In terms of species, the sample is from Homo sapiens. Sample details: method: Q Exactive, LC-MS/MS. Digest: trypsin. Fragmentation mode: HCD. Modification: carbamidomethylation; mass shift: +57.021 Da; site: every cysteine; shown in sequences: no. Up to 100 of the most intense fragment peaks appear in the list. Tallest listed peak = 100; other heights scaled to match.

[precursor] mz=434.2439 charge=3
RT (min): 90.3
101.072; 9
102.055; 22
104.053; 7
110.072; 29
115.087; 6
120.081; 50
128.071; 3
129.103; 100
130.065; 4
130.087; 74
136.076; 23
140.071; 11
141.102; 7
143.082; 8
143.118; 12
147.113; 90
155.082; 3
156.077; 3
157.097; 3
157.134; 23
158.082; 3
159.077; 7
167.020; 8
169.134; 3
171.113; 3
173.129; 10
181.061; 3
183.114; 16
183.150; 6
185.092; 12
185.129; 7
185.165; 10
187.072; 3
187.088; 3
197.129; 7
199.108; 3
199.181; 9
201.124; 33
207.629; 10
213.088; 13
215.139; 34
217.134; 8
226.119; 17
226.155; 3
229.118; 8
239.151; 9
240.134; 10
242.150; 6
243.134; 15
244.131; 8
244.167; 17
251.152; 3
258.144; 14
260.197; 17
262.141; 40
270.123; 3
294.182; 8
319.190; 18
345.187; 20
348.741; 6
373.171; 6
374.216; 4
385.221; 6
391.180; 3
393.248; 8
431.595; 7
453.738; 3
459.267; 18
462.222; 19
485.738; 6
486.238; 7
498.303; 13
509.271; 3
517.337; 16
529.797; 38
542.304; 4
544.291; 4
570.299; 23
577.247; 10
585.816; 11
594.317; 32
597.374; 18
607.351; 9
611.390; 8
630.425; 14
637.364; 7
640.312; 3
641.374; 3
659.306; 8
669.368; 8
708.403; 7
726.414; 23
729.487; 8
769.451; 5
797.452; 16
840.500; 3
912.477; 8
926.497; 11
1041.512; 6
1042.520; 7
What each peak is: y(1) (147.113), y(2) (262.141), y(3) (391.180), y(4) (462.222), y(5) (577.247), y(9)++ (529.797), y(10)++ (594.317), b(2) (243.134), b(4) (498.303), b(5) (611.390), y(1)-H2O (129.103), y(1)-NH3 (130.087), y(2)-H2O (244.131), y(3)-H2O (373.171), y(3)-H2O++ (187.088), a(2) (215.139), internal EVR (385.221), immonium E (102.055)
Hits:
1. LEVRLLDAEN[+0.9840]K - 0.99
PTMs: deamidation on N10
Calculated monoisotopic mass: 1299.7034 Da
Backbone bonds with an ion: 9 of 10
Protein: Beta-glucuronidase (GUSB, P08236)
Protein positions: 258-268
Protein's organism: Homo sapiens